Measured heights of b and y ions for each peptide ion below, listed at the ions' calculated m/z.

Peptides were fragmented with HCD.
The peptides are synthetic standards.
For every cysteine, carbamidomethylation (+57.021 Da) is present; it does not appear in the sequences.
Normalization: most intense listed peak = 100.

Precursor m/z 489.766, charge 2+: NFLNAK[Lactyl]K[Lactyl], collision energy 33
262.119: 37 "b2"
375.203: 10 "b3"
419.250: 14 "y2"
489.246: 5 "b4"
490.287: 27 "y3"
560.283: 3 "b5"
604.330: 100 "y4"
717.414: 65 "y5"
864.483: 23 "y6"

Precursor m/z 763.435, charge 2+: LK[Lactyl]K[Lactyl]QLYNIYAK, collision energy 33
147.113: 40 "y1"
218.150: 58 "y2"
314.207: 76 "b2"
381.213: 50 "y3"
494.297: 15 "y4"
514.324: 30 "b3"
606.835: 5 "y9^2+"
608.340: 32 "y5"
642.382: 13 "b4"
755.466: 10 "b5"
771.404: 44 "y6"
884.488: 46 "y7"
918.529: 5 "b6"
1012.546: 62 "y8"
1032.572: 8 "b7"
1145.656: 5 "b8"
1212.662: 100 "y9"

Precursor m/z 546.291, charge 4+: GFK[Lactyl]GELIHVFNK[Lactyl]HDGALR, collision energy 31
175.119: 49 "y1"
205.097: 38 "b2"
266.148: 1 "y5^2+"
288.203: 44 "y2"
334.677: 20 "y6^2+"
359.240: 2 "y3"
405.213: 27 "b3"
410.219: 4 "y10^3+"
416.262: 40 "y4"
434.735: 12 "y7^2+"
455.906: 45 "y11^3+"
462.235: 3 "b4"
477.756: 1 "b8^2+"
491.757: 11 "y8^2+"
493.600: 9 "y12^3+"
531.289: 60 "y5"
531.295: 60 "y13^3+"
565.291: 36 "y9^2+"
574.309: 20 "y14^3+"
591.277: 1 "b5"
593.316: 100 "y15^3+"
614.825: 50 "y10^2+"
660.022: 88 "y16^3+"
668.347: 31 "y6"
683.355: 58 "y11^2+"
704.361: 6 "b6"
739.897: 14 "y12^2+"
796.439: 22 "y13^2+"
817.445: 3 "b7"
860.960: 8 "y14^2+"
868.464: 8 "y7"
889.471: 10 "y15^2+"
912.457: 1 "b15^2+"
954.504: 2 "b8"
982.506: 11 "y8"
1053.573: 1 "b9"
1129.575: 22 "y9"
1228.643: 3 "y10"
1365.702: 1 "y11"

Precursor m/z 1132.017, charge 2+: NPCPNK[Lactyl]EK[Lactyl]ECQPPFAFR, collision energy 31
175.119: 25 "y1"
212.103: 14 "b2"
322.187: 35 "y2"
393.224: 18 "y3"
637.346: 26 "y5"
734.398: 100 "y6"
765.322: 4 "b11^2+"
840.906: 27 "y12^2+"
862.457: 29 "y7"
912.388: 8 "b7"

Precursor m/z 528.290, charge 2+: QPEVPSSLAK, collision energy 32
147.113: 28 "y1"
218.150: 20 "y2"
226.119: 1 "b2"
301.679: 8 "y6^2+"
331.234: 4 "y3"
355.161: 1 "b3"
418.266: 5 "y4"
464.261: 5 "y9^2+"
505.298: 5 "y5"
551.282: 2 "b5"
602.351: 100 "y6"
638.314: 1 "b6"
701.419: 7 "y7"
725.346: 1 "b7"
830.462: 8 "y8"
909.468: 2 "b9"
927.515: 1 "y9"

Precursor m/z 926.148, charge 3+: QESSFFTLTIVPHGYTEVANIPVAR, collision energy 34
175.119: 20 "y1"
258.108: 19 "b2"
345.140: 5 "b3"
442.277: 28 "y4"
555.361: 4 "y5"
669.404: 6 "y6"
713.875: 19 "y13^2+"
740.441: 18 "y7"
762.402: 29 "y14^2+"
811.936: 6 "y15^2+"
839.510: 11 "y8"
919.002: 4 "y17^2+"
968.552: 7 "y9"
1069.600: 17 "y10"
1099.602: 3 "y20^2+"
1232.663: 13 "y11"
1289.685: 44 "y12"
1426.744: 11 "y13"
1523.797: 100 "y14"
1622.865: 14 "y15"

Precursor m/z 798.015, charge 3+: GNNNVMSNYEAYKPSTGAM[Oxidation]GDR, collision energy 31
172.072: 24 "b2"
175.119: 41 "y1"
286.115: 8 "b3"
290.146: 5 "y2"
347.167: 3 "y3"
400.158: 15 "b4"
454.201: 18 "y9^2+"
494.203: 11 "y4"
499.226: 20 "b5"
518.248: 15 "y10^2+"
599.780: 3 "y11^2+"
622.261: 9 "y6"
630.266: 1 "b6"
635.298: 4 "y12^2+"
699.820: 37 "y13^2+"
723.309: 10 "y7"
781.351: 30 "y14^2+"
810.341: 2 "y8"
831.341: 4 "b8"
835.367: 2 "b15^2+"
838.373: 17 "y15^2+"
881.889: 40 "y16^2+"
907.394: 100 "y9"
947.409: 77 "y17^2+"
994.405: 1 "b9"
996.943: 30 "y18^2+"
1023.438: 1 "b19^2+"
1035.489: 13 "y10"
1053.965: 7 "y19^2+"
1198.552: 13 "y11"
1269.589: 8 "y12"
1398.632: 4 "y13"

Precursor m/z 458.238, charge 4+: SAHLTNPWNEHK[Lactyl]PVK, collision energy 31
147.113: 100 "y1"
246.181: 8 "y2"
296.135: 27 "b3"
312.659: 4 "b6^2+"
340.708: 6 "y5^2+"
343.234: 30 "y3"
361.185: 12 "b7^2+"
402.880: 68 "y9^3+"
409.219: 23 "b4"
462.251: 23 "y7^2+"
510.267: 22 "b5"
512.272: 14 "y12^3+"
543.350: 9 "y4"
555.291: 14 "y8^2+"
557.958: 1 "y13^3+"
603.817: 64 "y9^2+"
624.310: 14 "b6"
680.409: 6 "y5"
721.363: 1 "b7"
809.452: 1 "y6"
923.495: 7 "y7"
1109.574: 1 "y8"

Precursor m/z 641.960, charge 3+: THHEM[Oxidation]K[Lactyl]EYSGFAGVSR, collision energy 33
175.119: 25 "y1"
239.114: 21 "b2"
262.151: 6 "y2"
318.677: 2 "y6^2+"
361.219: 5 "y3"
376.173: 13 "b3"
418.241: 48 "y4"
426.687: 40 "b6^2+"
489.278: 65 "y5"
491.208: 42 "b7^2+"
505.215: 12 "b4"
572.740: 9 "b8^2+"
616.256: 3 "b9^2+"
636.346: 24 "y6"
644.767: 6 "b10^2+"
652.251: 16 "b5"
693.368: 81 "y7"
780.400: 100 "y8"
852.367: 15 "b6"
943.463: 55 "y9"
981.409: 32 "b7"
1072.506: 10 "y10"
1144.473: 5 "b8"
1272.622: 2 "y11"
1288.526: 3 "b10"